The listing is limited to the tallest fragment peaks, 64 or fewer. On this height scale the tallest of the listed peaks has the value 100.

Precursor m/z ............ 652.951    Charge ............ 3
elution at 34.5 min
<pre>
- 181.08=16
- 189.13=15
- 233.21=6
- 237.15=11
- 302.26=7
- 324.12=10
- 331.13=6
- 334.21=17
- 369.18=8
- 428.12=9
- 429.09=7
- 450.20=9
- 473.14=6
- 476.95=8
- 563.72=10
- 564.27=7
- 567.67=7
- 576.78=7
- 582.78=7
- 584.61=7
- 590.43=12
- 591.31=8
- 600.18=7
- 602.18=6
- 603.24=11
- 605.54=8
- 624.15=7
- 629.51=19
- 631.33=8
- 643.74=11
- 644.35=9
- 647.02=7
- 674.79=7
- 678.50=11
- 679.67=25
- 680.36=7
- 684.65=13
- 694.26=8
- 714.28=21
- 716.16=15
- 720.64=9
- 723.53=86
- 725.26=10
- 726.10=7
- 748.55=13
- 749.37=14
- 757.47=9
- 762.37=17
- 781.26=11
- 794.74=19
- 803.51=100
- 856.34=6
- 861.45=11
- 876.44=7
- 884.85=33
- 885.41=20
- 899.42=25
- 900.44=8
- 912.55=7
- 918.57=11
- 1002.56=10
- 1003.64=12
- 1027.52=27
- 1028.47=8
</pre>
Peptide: STYC(+57.02)STMVQHC(+57.02)EALNR
Certainty: very strong, 99%
Modifications: carbamidomethylation on C4 and carbamidomethylation on C11 | Formula: C78H125N25O28S3 | Theoretical neutral mass: 1955.8288 Da | Share of listed intensity explained: 49% | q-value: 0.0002 | Protein's organism: Mus musculus | Observed mass: 1955.831 Da | Stretches of unproven order: S5-T6, A13-R16
Fragment annotation: 189.13 is b2, 237.15 is y4++, 324.12 is a3, 334.21 is b3-H2O, 450.20 is y7++, 473.14 is y4, 563.72 is y9++, 602.18 is y5, 624.15 is y15+++, 629.51 is y10++, 647.02 is precursor-H2O+++, 678.50 is b11++, 723.53 is y12++, 762.37 is y6, 803.51 is y13++, 884.85 is y14++, 899.42 is y7, 900.44 is y7 iso1, 1027.52 is y8, 1028.47 is y8 iso1

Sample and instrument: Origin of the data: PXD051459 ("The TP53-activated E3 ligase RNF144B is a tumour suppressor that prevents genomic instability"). Sample origin: Mus musculus. Experimental condition: material: oncogene-expressing (E1A, HRas G12V) mouse embryonic fibroblasts; genotype: Rnf144b knockdown (shRNA); medium: DMEM with 10% FBS. Proteolytic enzyme: trypsin. The instrument was Orbitrap Eclipse, and the fragmentation method was HCD. Expect fragment mass errors of up to 0.5 m/z.